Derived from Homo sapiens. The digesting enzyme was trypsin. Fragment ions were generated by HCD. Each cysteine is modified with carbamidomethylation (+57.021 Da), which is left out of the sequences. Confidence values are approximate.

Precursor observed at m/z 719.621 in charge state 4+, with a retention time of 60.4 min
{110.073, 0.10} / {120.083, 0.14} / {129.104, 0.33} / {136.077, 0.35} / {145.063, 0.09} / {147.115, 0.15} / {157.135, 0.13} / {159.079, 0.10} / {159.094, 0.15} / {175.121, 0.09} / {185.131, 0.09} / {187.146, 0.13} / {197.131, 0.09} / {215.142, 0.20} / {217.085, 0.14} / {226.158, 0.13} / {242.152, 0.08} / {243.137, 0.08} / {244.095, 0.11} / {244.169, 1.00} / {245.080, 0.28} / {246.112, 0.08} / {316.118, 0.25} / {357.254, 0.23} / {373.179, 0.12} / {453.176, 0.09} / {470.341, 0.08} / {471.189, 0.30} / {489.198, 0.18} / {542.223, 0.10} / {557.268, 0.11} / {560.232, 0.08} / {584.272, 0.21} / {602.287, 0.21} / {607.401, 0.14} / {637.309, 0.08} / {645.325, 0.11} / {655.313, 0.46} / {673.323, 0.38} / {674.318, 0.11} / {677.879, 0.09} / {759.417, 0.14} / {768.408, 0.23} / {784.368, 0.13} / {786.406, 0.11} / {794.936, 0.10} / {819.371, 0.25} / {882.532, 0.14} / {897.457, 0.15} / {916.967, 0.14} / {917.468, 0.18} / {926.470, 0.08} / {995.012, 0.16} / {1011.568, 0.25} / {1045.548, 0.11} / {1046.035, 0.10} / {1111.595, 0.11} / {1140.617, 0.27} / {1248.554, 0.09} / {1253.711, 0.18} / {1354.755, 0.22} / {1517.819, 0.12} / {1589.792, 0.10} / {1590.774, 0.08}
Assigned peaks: [(110.073, "immonium H"), (120.083, "immonium F"), (129.104, "y1-H2O"), (136.077, "immonium Y"), (145.063, "b2"), (147.115, "y1"), (157.135, "internal AI-CO"), (159.079, "internal GT"), (185.131, "internal AI"), (187.146, "internal LT-CO"), (197.131, "internal LT-H2O"), (215.142, "internal LT"), (217.085, "internal TD"), (226.158, "y2-H2O"), (242.152, "internal GAI"), (243.137, "internal LE"), (244.095, "internal DGA"), (244.169, "y2"), (245.080, "internal DE"), (246.112, "b3"), (316.118, "internal DEA"), (357.254, "y3"), (373.179, "internal TGVD"), (470.341, "y4"), (471.189, "b6-H2O"), (489.198, "b6"), (584.272, "b7-H2O"), (602.287, "b7"), (607.401, "y5"), (645.325, "a8"), (655.313, "b8-H2O"), (673.323, "b8"), (677.879, "y11++"), (759.417, "y12++"), (786.406, "b9"), (794.936, "y13++"), (882.532, "y7"), (916.967, "y15++"), (917.468, "y15++ isotope"), (926.470, "b11-H2O"), (995.012, "y17++"), (1011.568, "y8"), (1045.548, "y18++"), (1140.617, "y9"), (1253.711, "y10"), (1354.755, "y11"), (1517.819, "y12")]
Suggested sequence: SGTDGAIALTGVDEAYTLEEFQHLLPK (99%)
PTMs: none | Elemental formula: C128H199N31O44 | Explained intensity: 81% | Cleavages seen: 20 of 26 | Protein: Xaa-Pro aminopeptidase 3 (XPNPEP3, Q9NQH7) | Position in protein: 168-194 | Taxon: Homo sapiens | Observed mass: 2874.455 Da | Residues the ladder does not order: S1-G2, D4-A6, G11-V12, D13-E14, F21-Q22